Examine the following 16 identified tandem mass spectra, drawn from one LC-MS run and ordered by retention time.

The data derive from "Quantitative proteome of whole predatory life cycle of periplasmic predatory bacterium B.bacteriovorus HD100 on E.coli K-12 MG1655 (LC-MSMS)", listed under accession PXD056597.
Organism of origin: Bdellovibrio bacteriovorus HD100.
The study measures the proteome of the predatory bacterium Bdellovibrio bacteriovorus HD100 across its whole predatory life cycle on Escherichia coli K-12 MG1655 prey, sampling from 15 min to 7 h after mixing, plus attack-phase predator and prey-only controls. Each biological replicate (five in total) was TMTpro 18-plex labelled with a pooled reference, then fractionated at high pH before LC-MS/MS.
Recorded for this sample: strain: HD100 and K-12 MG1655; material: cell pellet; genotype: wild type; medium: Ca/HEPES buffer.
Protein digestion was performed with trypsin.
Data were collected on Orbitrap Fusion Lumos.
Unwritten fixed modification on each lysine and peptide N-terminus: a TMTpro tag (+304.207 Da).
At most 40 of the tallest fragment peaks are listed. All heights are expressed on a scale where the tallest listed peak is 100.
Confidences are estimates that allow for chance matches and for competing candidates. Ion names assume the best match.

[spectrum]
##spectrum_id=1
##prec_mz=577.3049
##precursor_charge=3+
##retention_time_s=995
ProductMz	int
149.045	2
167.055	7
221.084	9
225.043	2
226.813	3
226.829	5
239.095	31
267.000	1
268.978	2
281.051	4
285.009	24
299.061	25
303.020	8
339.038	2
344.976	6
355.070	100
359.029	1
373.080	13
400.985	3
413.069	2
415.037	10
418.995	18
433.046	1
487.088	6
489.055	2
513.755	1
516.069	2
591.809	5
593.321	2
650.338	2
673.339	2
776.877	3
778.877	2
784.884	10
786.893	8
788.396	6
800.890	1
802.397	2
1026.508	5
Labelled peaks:
513.76 y8^2+
591.81 y9^2+
593.32 b7^2+
650.34 b8^2+
673.34 y5
1026.51 y8
Proposed sequence: QDRPQQQNQQR
Confidence in the match: 90%
Lower-ranked matches: none
Chemical formula: C63[13C]7H117N25[15N]2O24

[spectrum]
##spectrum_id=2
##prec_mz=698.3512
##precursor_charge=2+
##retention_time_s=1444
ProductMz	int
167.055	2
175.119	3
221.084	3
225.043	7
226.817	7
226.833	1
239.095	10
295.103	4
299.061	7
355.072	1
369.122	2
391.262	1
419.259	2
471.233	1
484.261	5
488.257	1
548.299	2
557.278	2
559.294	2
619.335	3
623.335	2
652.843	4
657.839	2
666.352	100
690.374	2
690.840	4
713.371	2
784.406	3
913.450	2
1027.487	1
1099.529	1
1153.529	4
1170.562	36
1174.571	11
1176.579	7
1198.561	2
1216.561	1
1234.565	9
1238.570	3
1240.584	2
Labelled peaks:
175.12 y1
391.26 a1
419.26 b1
471.23 y6-NH3
488.26 y6
548.30 b2
559.29 y7
619.34 b3
666.35 p-CH4SO^2+
690.37 b4
713.37 y9-CH4SO
784.41 y10-CH4SO
913.45 y11-CH4SO
Proposed sequence: NEAAM(+15.99)AGGGAAR
Confidence in the match: 90%
Lower-ranked matches: none
Chemical formula: C49[13C]7H95N17[15N]2O20S

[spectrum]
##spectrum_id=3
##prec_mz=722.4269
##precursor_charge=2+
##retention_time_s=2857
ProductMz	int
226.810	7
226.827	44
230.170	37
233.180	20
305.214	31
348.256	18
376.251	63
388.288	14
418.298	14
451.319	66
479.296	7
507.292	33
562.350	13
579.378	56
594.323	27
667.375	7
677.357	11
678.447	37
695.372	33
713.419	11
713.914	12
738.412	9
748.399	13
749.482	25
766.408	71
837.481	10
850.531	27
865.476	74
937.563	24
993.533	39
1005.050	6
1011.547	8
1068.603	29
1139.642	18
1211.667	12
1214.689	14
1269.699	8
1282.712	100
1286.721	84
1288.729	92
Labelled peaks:
305.21 whole tag
348.26 a1
376.25 b1
451.32 y1
479.30 a2
507.29 b2
562.35 y2-NH3
579.38 y2
594.32 b3
667.38 a4
677.36 b4-H2O
678.45 y3
695.37 b4
713.42 p-H2O^2+
713.91 p-NH3^2+
738.41 a5
748.40 b5-H2O
749.48 y4
766.41 b5
837.48 a6
850.53 y5
865.48 b6
937.56 y6
993.53 b7
1068.60 y7
Proposed sequence: AMSTAVQK
Confidence in the match: 99%
Lower-ranked matches: none
Chemical formula: C50[13C]14H112N12[15N]4O18S

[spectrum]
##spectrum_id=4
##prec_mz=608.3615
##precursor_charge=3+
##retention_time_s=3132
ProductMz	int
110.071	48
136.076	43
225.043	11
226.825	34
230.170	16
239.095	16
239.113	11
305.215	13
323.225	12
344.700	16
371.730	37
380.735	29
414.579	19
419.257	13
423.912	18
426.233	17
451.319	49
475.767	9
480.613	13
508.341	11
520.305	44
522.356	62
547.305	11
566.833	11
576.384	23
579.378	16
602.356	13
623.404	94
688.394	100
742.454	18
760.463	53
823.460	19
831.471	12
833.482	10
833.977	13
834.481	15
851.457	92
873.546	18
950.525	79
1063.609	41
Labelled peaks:
110.07 H immonium
136.08 Y immonium
239.11 internal HT
305.22 whole tag
371.73 y4-H2O^2+
380.74 y4^2+
419.26 b1
451.32 y1
520.31 b2
522.36 y2
602.36 p-H2O^3+
623.40 y3
688.39 b4
742.45 y4-H2O
760.46 y4
823.46 a5
851.46 b5
873.55 y5
950.53 b6
1063.61 b7
Proposed sequence: NTPAYVIHTAK
Confidence in the match: 99%
Lower-ranked matches: none
Chemical formula: C71[13C]14H137N17[15N]4O22

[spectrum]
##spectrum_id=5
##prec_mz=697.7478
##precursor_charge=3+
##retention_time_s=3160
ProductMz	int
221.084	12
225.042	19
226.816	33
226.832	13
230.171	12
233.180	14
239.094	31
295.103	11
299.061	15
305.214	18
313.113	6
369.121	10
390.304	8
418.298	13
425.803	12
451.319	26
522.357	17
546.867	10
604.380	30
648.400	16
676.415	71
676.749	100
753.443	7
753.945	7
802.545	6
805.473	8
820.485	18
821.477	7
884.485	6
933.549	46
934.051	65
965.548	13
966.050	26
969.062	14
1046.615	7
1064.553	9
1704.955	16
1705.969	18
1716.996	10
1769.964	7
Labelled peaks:
305.21 whole tag
390.30 a1
418.30 b1
425.80 b2^2+
451.32 y1
522.36 y2
546.87 b4^2+
604.38 b5^2+
676.42 p-CH4SO^3+
676.75 p-CH4SO^3+ M+1
820.49 y5-CH4SO
884.49 y5
1064.55 y7-CH4SO
Proposed sequence: IKIEDSM(+15.99)QAK
Confidence in the match: 99%
Lower-ranked matches: none
Chemical formula: C73[13C]21H162N16[15N]6O27S

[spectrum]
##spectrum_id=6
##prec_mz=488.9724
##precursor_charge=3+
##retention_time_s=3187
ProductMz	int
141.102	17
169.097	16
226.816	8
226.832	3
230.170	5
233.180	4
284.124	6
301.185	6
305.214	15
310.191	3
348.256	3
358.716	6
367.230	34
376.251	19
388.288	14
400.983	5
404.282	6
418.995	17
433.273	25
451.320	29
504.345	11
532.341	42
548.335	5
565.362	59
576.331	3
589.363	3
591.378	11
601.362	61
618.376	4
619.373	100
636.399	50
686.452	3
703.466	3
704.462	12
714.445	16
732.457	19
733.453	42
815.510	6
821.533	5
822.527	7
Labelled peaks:
141.10 internal PA-CO
169.10 internal PA
305.21 whole tag
310.19 y3-NH3^2+
348.26 a1
358.72 y4-NH3^2+
367.23 y4^2+
376.25 b1
433.27 b2
451.32 y1
504.35 a3
532.34 b3
548.34 y2-NH3
565.36 y2
591.38 a4
601.36 b4-H2O
619.37 b4
636.40 y3
704.46 a5
714.45 b5-H2O
732.46 b5
733.45 y4
Proposed sequence: AGVSIPANK
Confidence in the match: 99%
Lower-ranked matches: none
Chemical formula: C53[13C]14H115N13[15N]4O18

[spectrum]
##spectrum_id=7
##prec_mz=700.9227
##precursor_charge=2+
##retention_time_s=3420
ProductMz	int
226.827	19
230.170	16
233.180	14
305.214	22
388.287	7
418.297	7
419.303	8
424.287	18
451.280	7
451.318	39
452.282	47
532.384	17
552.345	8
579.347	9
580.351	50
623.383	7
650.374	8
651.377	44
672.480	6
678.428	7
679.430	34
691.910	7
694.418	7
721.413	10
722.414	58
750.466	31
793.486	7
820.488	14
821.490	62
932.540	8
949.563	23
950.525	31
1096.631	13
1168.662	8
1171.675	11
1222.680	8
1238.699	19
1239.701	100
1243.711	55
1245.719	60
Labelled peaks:
305.21 whole tag
424.29 a1
451.32 y1
452.28 b1
552.35 a2
623.38 a3
651.38 b3
679.43 y3
694.42 a4
722.41 b4
750.47 y4
793.49 a5
821.49 b5
932.54 y6-NH3
949.56 y6
950.53 b6
Proposed sequence: FQAAVEK
Confidence in the match: 99%
Lower-ranked matches: none
Chemical formula: C52[13C]14H107N11[15N]4O17

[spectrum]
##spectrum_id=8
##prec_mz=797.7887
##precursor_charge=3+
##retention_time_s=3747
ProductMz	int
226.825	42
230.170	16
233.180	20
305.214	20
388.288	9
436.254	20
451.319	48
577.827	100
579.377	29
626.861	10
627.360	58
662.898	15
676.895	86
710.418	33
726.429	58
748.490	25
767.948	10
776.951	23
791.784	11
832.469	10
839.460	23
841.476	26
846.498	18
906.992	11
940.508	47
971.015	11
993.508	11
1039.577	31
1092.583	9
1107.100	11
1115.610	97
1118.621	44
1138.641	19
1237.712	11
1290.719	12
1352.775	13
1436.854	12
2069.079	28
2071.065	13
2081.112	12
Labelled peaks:
305.21 whole tag
436.25 b1
451.32 y1
577.83 b5^2+
579.38 y2
627.36 b6^2+
676.90 b7^2+
710.42 y3
726.43 b8^2+
767.95 b9-H2O^2+
776.95 b9^2+
791.78 p-H2O^3+
832.47 b10-H2O^2+
839.46 y4
841.48 b10^2+
906.99 b11^2+
940.51 y5
971.02 b12^2+
1039.58 y6
1138.64 y7
1237.71 y8
1352.78 b7
Proposed sequence: MGNKDVVVTEMQK
Confidence in the match: 99%
Lower-ranked matches: none
Chemical formula: C85[13C]21H182N20[15N]6O30S2

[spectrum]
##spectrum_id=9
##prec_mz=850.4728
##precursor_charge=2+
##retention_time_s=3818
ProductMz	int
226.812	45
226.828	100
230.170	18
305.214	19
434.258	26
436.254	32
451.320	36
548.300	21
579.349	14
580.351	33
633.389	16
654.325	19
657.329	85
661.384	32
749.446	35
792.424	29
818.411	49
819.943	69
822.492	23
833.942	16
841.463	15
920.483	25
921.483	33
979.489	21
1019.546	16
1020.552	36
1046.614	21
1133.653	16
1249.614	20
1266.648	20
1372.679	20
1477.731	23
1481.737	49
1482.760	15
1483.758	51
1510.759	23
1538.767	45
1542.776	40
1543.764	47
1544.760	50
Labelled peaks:
305.21 whole tag
436.25 b1
451.32 y1
654.33 b3
841.46 p-H2O^2+
1046.61 y7
1133.65 y8
1249.61 b9
Proposed sequence: MMSPNEALAK
Confidence in the match: 90%
Lower-ranked matches: none
Chemical formula: C61[13C]14H128N14[15N]4O21S2

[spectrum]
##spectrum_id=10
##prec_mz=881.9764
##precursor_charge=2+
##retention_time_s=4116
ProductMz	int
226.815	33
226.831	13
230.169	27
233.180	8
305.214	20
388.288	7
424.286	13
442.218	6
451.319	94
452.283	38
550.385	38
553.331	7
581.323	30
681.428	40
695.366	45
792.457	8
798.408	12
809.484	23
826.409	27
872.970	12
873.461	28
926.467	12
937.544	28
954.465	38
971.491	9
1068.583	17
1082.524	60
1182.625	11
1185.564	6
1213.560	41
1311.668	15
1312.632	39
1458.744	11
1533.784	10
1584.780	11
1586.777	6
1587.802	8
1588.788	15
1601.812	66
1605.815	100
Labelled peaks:
305.21 whole tag
424.29 a1
451.32 y1
452.28 b1
550.39 y2
553.33 a2
581.32 b2
681.43 y3
695.37 b3
792.46 y4-NH3
798.41 a4
809.48 y4
826.41 b4
872.97 p-H2O^2+
873.46 p-NH3^2+
926.47 a6
937.54 y6
954.47 b6
1068.58 y7
1082.52 b7
1182.63 y8
1185.56 a8
1213.56 b8
1311.67 y9
1312.63 b9
Proposed sequence: FENMGAQMVK
Confidence in the match: 99%
Lower-ranked matches: none
Chemical formula: C65[13C]14H129N15[15N]4O21S2

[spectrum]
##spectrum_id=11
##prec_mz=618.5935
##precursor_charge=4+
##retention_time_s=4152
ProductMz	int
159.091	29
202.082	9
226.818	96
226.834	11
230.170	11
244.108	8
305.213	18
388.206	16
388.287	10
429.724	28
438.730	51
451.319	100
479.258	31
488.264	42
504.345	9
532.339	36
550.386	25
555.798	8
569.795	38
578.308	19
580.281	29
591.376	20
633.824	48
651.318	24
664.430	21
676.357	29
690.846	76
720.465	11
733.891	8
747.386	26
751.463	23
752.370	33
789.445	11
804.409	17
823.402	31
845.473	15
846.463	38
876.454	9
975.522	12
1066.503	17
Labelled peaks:
202.08 internal SN
305.21 whole tag
388.21 b4^2+
429.72 b5-H2O^2+
438.73 b5^2+
451.32 y1
479.26 b6-H2O^2+
488.26 b6^2+
550.39 y2
569.80 b7^2+
633.82 b8^2+
664.43 y3
690.85 b9^2+
747.39 b10^2+
751.46 y4
789.45 y11-H2O^2+
804.41 b11^2+
876.45 b5
975.52 b6
Proposed sequence: FGEHTVYQNINLSNVK
Confidence in the match: 99%
Lower-ranked matches: none
Chemical formula: C99[13C]14H177N25[15N]4O32

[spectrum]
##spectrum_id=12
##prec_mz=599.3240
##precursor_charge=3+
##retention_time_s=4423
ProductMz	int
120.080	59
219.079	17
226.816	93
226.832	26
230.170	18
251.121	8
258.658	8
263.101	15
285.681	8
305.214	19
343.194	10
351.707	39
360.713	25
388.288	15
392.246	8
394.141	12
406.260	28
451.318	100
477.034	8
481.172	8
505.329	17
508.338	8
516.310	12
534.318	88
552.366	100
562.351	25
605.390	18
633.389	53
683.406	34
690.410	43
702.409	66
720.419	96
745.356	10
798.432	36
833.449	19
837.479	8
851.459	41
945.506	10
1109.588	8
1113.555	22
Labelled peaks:
120.08 F immonium
219.08 internal SM
263.10 internal FD
305.21 whole tag
394.14 internal MFD
406.26 b1
451.32 y1
481.17 internal SMFD
516.31 b2-H2O
534.32 b2
552.37 y2
605.39 a3
633.39 b3
683.41 y3
702.41 b4-H2O
720.42 b4
798.43 y4
833.45 b5-H2O
851.46 b5
945.51 y5
1113.56 b7
Proposed sequence: TQVSMFDMTK
Confidence in the match: 99%
Lower-ranked matches: none
Chemical formula: C66[13C]14H132N14[15N]4O23S2

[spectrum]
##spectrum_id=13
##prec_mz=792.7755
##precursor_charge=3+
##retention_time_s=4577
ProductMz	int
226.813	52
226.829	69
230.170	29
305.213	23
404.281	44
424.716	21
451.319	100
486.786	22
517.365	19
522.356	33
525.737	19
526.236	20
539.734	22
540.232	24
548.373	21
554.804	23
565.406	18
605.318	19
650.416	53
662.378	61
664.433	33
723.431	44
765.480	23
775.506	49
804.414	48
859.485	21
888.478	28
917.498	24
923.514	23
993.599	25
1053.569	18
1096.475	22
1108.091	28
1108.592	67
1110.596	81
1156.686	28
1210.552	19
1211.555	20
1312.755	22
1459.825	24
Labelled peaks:
305.21 whole tag
605.32 b3
804.41 b5
917.50 b6
993.60 y6
1312.76 y9
1459.83 y10
Proposed sequence: ENGAQLFGYVGEISKR
Confidence in the match: 90%
Lower-ranked matches: none
Chemical formula: C94[13C]14H172N24[15N]4O31

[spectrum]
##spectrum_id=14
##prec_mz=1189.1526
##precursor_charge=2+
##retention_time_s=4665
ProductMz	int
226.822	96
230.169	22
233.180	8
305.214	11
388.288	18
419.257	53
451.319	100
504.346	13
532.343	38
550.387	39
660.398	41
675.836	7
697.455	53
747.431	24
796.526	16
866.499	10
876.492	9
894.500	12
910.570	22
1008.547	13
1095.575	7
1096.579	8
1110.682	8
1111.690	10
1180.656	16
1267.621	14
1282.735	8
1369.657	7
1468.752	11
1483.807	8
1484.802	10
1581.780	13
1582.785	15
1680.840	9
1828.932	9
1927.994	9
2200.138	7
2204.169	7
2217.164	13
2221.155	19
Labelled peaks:
305.21 whole tag
419.26 b1
451.32 y1
504.35 a2
532.34 b2
550.39 y2
660.40 b3
697.46 y3
747.43 b4
796.53 y4
866.50 a5
876.49 b5-H2O
894.50 b5
910.57 y5
1008.55 b6
1095.58 b7
1096.58 b7 M+1
1110.68 y7
1111.69 y7 M+1
1267.62 b9
1282.74 y9
1483.81 y11
1484.80 y11 M+1
1581.78 b12
1582.79 b12 M+1
1680.84 b13
1828.93 y14-NH3
Proposed sequence: NIQSFNSGDTVNVFVK
Confidence in the match: 99%
Lower-ranked matches: none
Chemical formula: C94[13C]14H171N23[15N]4O32

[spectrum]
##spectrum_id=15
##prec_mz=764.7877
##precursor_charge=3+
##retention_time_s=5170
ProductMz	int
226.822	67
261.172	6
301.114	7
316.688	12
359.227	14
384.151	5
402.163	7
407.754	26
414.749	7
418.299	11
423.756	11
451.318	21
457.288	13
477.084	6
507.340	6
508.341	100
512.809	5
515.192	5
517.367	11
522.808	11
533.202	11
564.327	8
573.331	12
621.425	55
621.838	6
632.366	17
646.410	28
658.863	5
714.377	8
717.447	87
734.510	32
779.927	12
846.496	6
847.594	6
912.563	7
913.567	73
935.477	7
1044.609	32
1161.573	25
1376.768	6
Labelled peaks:
301.11 internal DGQ
402.16 internal TDGQ
418.30 b1
451.32 y1
508.34 y2
517.37 b2
621.43 y3
646.41 b3
717.45 b4
734.51 y4
847.59 y5
913.57 b6
1044.61 b7
Proposed sequence: IVEAPVMTDGQLLIGK
Confidence in the match: 99%
Lower-ranked matches: none
Chemical formula: C91[13C]14H180N20[15N]4O29S
Likely interfering peptide: AQQLTLTAPEMTALVGGMR, 3+, precursor 764.75. Ions: b3 632.37, b5 846.50, y9 935.48, y11 1161.57

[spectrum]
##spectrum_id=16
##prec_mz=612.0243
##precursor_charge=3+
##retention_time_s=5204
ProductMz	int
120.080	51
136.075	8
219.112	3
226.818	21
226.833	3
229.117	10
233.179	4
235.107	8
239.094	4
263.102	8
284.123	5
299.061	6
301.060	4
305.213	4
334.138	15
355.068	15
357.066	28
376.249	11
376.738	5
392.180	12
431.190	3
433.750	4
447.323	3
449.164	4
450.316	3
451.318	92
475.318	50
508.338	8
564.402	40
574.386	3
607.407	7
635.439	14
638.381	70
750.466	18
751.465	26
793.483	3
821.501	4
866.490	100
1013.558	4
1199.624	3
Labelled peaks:
120.08 F immonium
136.08 Y immonium
219.11 internal FA
229.12 internal LD
235.11 internal DF-CO
263.10 internal DF
305.21 whole tag
334.14 internal DFA
376.25 b1
392.18 internal YLD
447.32 a2
449.16 internal DFAD
451.32 y1
475.32 b2
564.40 y2
635.44 y3
638.38 b3
750.47 y4
751.47 b4
821.50 y5
866.49 b5
1013.56 b6
1199.62 b8
Proposed sequence: AVYLDFADAIK
Confidence in the match: 99%
Lower-ranked matches: none
Chemical formula: C74[13C]14H138N14[15N]4O23